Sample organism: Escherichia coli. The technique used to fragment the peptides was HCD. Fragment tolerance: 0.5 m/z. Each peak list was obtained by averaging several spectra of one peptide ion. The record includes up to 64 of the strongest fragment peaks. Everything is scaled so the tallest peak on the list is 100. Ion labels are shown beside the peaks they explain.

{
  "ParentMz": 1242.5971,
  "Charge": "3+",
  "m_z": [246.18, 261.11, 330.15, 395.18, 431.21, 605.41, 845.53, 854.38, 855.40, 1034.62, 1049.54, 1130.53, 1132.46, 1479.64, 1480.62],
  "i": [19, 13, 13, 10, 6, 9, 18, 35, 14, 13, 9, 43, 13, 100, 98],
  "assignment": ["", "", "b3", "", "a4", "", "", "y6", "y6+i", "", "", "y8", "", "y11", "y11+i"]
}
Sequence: VVMEKPLGTSL(+6.02)ATSQEINDQVGEYFEEC(+57.02)QVYR (low)